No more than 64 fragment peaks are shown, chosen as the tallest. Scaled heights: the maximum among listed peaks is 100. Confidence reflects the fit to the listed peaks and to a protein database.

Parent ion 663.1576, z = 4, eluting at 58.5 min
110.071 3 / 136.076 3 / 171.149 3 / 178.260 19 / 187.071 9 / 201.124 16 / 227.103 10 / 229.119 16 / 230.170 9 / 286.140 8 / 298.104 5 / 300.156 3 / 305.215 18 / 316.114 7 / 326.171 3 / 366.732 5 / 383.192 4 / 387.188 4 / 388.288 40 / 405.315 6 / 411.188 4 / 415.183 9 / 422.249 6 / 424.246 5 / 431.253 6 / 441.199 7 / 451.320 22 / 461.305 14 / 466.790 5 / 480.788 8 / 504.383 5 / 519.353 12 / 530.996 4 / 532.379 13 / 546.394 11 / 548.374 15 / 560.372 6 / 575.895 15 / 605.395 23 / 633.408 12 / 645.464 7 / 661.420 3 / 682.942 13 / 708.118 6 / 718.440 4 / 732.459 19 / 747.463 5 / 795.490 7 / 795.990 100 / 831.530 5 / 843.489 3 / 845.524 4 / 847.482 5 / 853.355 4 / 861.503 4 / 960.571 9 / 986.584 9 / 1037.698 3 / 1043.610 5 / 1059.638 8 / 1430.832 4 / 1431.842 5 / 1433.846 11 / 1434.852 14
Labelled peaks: y9 2+ 795.990, y3 605.395, y1 451.320, internal-GEIK(tmtpro) 732.459, intact tag 305.215, b2 229.119, a2 201.124, y5 2+ 575.895, y2 548.374, y7 2+ 682.942, internal-K(tmtpro)V 532.379, y4 2+ 519.353, y6 2+ 633.408, internal-IK(tmtpro) 546.394, internal-PE 227.103, b6 960.571, internal-PEVDIK(tmtpro) 986.584, internal-EG 187.071, b4 415.183, b6 2+ 480.788, b7 1059.638, b3 286.140, internal-PEVD 441.199, internal-EGE 316.114, internal-IK(tmtpro)V 645.464, y11 3+ 708.118, y8 2+ 747.463, internal-K(tmtpro)V-CO 504.383, internal-EGE-H2O 298.104, internal-DIK(tmtpro)G 718.440, a4 387.188, y10 2+ 845.524, y9 3+ 530.996, internal-DIK(tmtpro) 661.420, internal-GEI 300.156, internal-VPE 326.171, y4 1037.698
Best candidate: VEGEIK(tmtpro)VPEVDIK(tmtpro)GPK(tmtpro) [secure, 99%]
Theoretical neutral mass: 2648.5934 Da
Intensity explained: 69%
From protein: AHNAK nucleoprotein (Ahnak, E9Q616)

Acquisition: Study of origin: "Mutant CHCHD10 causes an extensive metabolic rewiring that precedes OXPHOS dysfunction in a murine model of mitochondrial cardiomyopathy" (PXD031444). The sample material stems from Mus musculus. Conditions of this sample: material: heart. Peptides were generated by digestion with trypsin. The peptide ions were fragmented by HCD; the mass spectrometer was Orbitrap Fusion Lumos.